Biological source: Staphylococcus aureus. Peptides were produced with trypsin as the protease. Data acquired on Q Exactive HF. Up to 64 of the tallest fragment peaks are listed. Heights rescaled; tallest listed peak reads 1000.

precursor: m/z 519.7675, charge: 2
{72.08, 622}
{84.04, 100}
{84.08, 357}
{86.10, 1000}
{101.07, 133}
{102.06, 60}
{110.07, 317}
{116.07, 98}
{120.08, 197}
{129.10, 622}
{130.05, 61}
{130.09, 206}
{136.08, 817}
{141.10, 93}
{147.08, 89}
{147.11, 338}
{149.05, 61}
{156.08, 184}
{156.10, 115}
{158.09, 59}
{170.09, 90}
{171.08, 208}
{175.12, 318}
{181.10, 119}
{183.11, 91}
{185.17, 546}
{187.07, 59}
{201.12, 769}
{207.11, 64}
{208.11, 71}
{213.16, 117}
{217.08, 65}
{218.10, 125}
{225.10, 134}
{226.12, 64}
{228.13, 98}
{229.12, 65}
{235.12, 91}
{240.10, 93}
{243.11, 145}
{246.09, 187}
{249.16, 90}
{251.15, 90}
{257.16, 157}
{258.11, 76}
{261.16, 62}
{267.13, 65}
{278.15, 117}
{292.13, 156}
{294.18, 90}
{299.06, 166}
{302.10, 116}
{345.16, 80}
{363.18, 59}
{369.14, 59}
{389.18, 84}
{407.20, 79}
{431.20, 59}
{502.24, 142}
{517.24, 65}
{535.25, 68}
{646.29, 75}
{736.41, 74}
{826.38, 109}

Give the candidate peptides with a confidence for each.
1) VLYQQEMK (0.99)

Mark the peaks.
imm. V (72.08), imm. E-H2O (84.04), imm. K-NH3 (84.08), imm. L/I (86.10), imm. Q (101.07), imm. E (102.06), y1-H2O (129.10), y1-NH3 (130.09), imm. Y (136.08), y1 (147.11), a2 (185.17), b2 (213.16), y2 (278.15), y3-H2O (389.18), y3 (407.20), y4-H2O (517.24), y4 (535.25), y5-NH3 (646.29), y6 (826.38)

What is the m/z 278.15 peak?
The ion y2 accounts for m/z 278.15: the last 2 residues (MK), charge 1+.

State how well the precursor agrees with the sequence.
m/z calculated: 519.7681. Resulting error: -1.1 ppm.